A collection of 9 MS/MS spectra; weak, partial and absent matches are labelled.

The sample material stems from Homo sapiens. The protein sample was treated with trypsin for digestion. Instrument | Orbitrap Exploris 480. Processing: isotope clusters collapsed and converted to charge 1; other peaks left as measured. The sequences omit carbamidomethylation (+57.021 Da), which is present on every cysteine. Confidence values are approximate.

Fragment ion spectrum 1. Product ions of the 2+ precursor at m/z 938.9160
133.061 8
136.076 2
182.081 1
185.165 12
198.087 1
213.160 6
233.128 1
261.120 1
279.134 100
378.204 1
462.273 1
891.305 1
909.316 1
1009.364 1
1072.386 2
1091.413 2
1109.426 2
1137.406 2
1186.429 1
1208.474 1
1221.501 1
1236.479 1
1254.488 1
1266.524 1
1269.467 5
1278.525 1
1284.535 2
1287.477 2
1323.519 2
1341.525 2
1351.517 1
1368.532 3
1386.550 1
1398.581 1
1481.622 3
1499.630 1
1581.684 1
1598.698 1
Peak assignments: no assignments
Candidates, best first: no peptide assigned

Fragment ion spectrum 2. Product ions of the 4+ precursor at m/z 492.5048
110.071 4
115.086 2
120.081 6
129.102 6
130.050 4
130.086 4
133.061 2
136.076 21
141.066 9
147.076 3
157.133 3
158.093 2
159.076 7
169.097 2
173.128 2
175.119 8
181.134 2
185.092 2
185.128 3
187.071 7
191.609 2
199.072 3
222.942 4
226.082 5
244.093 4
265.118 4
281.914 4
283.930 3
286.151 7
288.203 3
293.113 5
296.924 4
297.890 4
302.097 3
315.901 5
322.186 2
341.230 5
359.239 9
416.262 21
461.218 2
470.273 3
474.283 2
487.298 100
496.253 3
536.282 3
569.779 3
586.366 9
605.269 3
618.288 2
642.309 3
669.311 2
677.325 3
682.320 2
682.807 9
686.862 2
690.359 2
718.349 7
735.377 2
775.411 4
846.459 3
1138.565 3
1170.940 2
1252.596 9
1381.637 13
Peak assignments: [(175.119, "y1"), (288.203, "y2"), (359.239, "y3"), (487.298, "y4"), (586.366, "y5"), (130.050, "b1"), (187.071, "b2"), (1381.637, "b13"), (158.093, "y1-NH3"), (341.230, "y3-H2O"), (470.273, "y4-NH3"), (682.320, "b13-H2O^2"), (682.807, "b13-NH3^2"), (159.076, "a2"), (157.133, "int AL-CO"), (185.128, "int AL"), (226.082, "int NE-H2O"), (244.093, "int NE"), (110.071, "H immonium")]
Candidates, best first:
  [Acetyl]-SGTTQNANESHIVVQALR: weak, 40%

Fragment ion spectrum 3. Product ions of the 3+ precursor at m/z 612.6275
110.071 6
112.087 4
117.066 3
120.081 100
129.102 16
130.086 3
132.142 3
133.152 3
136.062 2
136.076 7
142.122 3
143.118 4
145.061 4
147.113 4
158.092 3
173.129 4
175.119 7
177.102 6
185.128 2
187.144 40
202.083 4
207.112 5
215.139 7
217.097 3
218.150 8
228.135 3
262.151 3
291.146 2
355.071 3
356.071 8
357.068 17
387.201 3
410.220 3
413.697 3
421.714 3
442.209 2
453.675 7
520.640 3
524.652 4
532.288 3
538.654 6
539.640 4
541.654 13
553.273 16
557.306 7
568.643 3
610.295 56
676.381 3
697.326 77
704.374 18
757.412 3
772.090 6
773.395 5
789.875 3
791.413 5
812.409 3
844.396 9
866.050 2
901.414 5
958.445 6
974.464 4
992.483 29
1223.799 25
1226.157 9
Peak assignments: no assignments
Candidates, best first: none found

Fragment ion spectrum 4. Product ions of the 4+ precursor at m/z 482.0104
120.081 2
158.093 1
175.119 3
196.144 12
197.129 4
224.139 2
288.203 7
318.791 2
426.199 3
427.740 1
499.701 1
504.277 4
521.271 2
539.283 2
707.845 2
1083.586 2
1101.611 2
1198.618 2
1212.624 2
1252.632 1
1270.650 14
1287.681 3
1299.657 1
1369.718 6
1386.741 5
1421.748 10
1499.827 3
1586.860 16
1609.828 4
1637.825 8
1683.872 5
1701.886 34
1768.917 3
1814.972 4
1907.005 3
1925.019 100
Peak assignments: no assignments
Candidates, best first: not identified

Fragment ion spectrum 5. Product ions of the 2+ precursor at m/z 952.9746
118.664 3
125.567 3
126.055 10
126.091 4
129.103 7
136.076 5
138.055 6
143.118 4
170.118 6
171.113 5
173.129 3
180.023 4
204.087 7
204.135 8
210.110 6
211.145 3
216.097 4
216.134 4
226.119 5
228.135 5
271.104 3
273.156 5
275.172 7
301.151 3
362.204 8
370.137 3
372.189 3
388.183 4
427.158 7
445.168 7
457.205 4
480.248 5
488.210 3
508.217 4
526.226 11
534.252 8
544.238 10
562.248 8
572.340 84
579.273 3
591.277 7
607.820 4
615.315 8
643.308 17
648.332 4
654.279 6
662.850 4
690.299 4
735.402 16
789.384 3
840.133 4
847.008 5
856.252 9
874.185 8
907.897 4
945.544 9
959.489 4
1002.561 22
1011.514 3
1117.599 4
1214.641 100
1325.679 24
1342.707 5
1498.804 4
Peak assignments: [(204.135, "y2"), (275.172, "y3"), (362.204, "y4"), (572.340, "y6"), (735.402, "y7"), (945.544, "y9"), (1002.561, "y10"), (1117.599, "y11"), (1214.641, "y12"), (607.820, "y12^2"), (1342.707, "y13"), (1498.804, "y15"), (562.248, "b7"), (690.299, "b8"), (129.103, "y1-H2O"), (1325.679, "y13-NH3"), (662.850, "y13-H2O^2"), (445.168, "b6-H2O"), (544.238, "b7-H2O"), (534.252, "a7"), (211.145, "int PL"), (216.097, "int SAG"), (226.119, "int QP"), (228.135, "int VQ"), (301.151, "int GSGV"), (372.189, "int SGVQ"), (480.248, "int PDGPL"), (643.308, "int PDGPLY"), (136.076, "Y immonium")]
Candidates, best first:
  SSSGSGVQPDGPLYPLSAGK selected as M+1: very strong, 99%

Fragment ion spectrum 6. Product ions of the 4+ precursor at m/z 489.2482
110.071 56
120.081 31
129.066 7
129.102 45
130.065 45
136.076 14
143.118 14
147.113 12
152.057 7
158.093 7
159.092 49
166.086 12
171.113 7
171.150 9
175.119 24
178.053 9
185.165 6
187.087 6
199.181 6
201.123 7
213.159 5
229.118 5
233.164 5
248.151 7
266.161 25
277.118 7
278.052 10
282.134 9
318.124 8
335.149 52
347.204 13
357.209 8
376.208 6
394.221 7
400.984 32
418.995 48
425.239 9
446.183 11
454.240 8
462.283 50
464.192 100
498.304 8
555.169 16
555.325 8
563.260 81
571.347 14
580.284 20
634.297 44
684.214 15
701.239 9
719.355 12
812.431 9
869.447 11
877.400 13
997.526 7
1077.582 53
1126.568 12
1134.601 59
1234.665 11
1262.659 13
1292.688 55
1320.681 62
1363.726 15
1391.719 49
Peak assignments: [(175.119, "y1"), (335.149, "y2"), (464.192, "y3"), (563.260, "y4"), (282.134, "y4^2"), (634.297, "y5"), (877.400, "y7"), (266.161, "b2"), (394.221, "b3"), (580.284, "b5"), (425.239, "b7^2"), (1077.582, "b9"), (1134.601, "b10"), (1320.681, "b11"), (1391.719, "b12"), (158.093, "y1-NH3"), (318.124, "y2-NH3"), (446.183, "y3-H2O"), (248.151, "b2-H2O"), (376.208, "b3-H2O"), (1292.688, "a11"), (1363.726, "a12"), (143.118, "int AV-CO"), (171.113, "int AV"), (201.123, "int DI-CO"), (229.118, "int DI"), (498.304, "int DIRI"), (110.071, "H immonium"), (159.092, "W immonium")]
Candidates, best first:
  HKQADIRIN[Deamidated]GWAVECR: very strong, 98%

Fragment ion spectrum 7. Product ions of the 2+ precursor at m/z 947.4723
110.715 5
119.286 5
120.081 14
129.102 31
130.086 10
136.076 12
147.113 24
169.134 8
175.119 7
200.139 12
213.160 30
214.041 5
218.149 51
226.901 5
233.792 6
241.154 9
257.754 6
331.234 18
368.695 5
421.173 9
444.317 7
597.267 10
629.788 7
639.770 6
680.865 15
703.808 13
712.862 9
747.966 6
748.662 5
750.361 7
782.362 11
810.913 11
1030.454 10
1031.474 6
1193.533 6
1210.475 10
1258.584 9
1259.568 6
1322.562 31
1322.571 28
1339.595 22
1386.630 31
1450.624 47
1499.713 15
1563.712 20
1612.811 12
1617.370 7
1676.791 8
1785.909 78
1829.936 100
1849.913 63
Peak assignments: [(147.113, "y1"), (218.149, "y2"), (331.234, "y3"), (444.317, "y4"), (712.862, "y11^2"), (241.154, "b2"), (1030.454, "b8"), (1193.533, "b9"), (597.267, "b9^2"), (1322.571, "b10"), (1450.624, "b11"), (1563.712, "b12"), (782.362, "b12^2"), (1676.791, "b13"), (129.102, "y1-H2O"), (130.086, "y1-NH3"), (200.139, "y2-H2O"), (680.865, "y11-CH4SO^2"), (1386.630, "b11-CH4SO"), (1499.713, "b12-CH4SO"), (213.160, "a2"), (421.173, "int QEY"), (136.076, "Y immonium")]
Candidates, best first:
  [Delta:H(2)C(2)]-TLNDM[Oxidation]RQEYEQLIAK: moderate, 70%

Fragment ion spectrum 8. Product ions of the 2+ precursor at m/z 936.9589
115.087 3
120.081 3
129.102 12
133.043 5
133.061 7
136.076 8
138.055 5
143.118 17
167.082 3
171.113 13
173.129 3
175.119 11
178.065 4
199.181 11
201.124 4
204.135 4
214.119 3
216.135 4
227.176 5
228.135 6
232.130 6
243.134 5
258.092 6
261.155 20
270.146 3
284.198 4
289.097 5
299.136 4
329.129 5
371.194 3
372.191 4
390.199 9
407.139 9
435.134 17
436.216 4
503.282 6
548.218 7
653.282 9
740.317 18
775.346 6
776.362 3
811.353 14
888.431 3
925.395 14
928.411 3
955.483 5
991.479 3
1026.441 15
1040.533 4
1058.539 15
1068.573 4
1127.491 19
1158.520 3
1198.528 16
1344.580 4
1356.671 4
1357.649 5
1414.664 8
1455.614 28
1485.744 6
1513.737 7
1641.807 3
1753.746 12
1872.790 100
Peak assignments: [(133.061, "y1"), (232.130, "y2"), (227.176, "b2"), (955.483, "b8"), (1068.573, "b9"), (1357.649, "b11"), (1414.664, "b12"), (1513.737, "b13"), (1641.807, "b15"), (214.119, "y2-H2O"), (199.181, "a2"), (1485.744, "a13"), (133.043, "C(cam) immonium")]
Candidates, best first:
  LLEGEEQRLCEGVGAVN: strong, 90%

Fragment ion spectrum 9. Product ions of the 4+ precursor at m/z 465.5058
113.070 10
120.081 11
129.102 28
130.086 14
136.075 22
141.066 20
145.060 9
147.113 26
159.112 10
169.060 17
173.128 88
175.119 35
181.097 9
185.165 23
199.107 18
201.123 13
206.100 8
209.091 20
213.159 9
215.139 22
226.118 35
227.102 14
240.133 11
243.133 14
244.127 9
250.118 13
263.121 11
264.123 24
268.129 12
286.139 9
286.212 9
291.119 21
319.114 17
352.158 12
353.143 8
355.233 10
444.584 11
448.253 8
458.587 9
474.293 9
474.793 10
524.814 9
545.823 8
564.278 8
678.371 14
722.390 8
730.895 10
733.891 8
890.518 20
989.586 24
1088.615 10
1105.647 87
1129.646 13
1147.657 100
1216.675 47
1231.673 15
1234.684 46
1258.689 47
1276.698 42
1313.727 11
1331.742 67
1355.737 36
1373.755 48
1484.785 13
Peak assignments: [(175.119, "y1"), (474.293, "y7^2"), (524.814, "y8^2"), (1105.647, "y9"), (1234.684, "y10"), (1331.742, "y11"), (444.584, "y11^3"), (730.895, "y12^2"), (286.139, "b3"), (1088.615, "y9-NH3"), (1216.675, "y10-H2O"), (1313.727, "y11-H2O"), (169.060, "b2-H2O"), (268.129, "b3-H2O"), (120.081, "F immonium"), (474.793, "y7^2+i")]
Candidates, best first:
  [Acetyl]-GSVLEPEGTVEIKFRR: strong, 85%